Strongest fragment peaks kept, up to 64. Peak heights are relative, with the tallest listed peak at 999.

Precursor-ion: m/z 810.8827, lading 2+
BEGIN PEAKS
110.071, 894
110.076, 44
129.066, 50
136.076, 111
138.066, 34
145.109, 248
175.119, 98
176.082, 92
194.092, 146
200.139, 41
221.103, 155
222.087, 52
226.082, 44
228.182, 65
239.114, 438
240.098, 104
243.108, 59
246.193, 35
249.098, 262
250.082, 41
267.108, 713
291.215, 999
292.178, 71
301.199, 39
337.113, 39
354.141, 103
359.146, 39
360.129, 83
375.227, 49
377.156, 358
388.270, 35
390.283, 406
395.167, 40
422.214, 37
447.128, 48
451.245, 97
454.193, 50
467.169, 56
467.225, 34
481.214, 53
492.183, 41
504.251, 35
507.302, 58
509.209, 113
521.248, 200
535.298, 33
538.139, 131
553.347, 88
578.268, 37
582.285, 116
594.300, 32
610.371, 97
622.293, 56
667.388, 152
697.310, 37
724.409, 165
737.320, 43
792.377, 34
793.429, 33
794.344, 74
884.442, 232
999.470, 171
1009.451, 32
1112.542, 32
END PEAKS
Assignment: HEQNIDC[Carbamidomethyl]GGGYVK[iTRAQ4plex], 99%
PTMs: carbamidomethylation on C7 and an iTRAQ 4-plex tag on K13
Monoisotopic mass: 1619.7484 Da
Error: +1.5 ppm
Share of listed intensity explained: 69%
Cleavages seen: 11 of 12
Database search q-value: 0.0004
Organism: Mus musculus
Order not fixed by the main ion series: H1-E2
Interpreted peaks:
291.215 → y1
390.283 → y2
553.347 → y3
610.371 → y4
667.388 → y5
724.409 → y6
884.442 → y7
999.470 → y8
1112.542 → y9
267.108 → b2
395.167 → b3
509.209 → b4
622.293 → b5
737.320 → b6
249.098 → b2-H2O
377.156 → b3-H2O
492.183 → b4-NH3
239.114 → a2
481.214 → a4
594.300 → a5
243.108 → int(QN)
110.071 → imm. H
136.076 → imm. Y
145.109 → intact tag

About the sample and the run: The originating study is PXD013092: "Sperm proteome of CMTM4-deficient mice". The sample analysed here came from Mus musculus. Experimental condition: material: sperm; itraq mix: Cmtm4 knockout and wild type. Proteins were proteolysed with trypsin. Data were collected on Q Exactive.